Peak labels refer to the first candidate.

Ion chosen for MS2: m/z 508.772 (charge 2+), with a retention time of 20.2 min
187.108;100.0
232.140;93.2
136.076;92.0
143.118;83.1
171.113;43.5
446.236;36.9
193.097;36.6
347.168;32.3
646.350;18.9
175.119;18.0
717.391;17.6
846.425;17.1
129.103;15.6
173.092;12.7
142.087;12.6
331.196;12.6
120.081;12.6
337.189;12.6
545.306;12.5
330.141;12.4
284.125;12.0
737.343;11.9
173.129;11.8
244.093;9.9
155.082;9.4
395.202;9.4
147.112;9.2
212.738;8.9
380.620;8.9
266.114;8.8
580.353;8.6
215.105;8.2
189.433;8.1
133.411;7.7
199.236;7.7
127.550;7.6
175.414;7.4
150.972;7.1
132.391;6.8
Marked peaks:
mz,ion
187.108,VN(+0.98)-CO internal
232.140,y2
143.118,a2
171.113,b2
446.236,y4
347.168,y3
646.350,y6
175.119,y1
717.391,y7
846.425,y8
173.092,AT internal
545.306,y5
330.141,y3-NH3
155.082,AT-H2O internal
215.105,VN(+0.98) internal
Possible identities:
1. AVEATVVN(+0.98)GR (confidence 99%)
Molecular formula: C42H73N13O16; Theoretical neutral mass: 1015.5298 Da; Explained intensity: 60%; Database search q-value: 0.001; Species: Planoprotostelium fungivorum

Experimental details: Proteolysis was carried out with trypsin. The mass spectrometer was Q Exactive HF.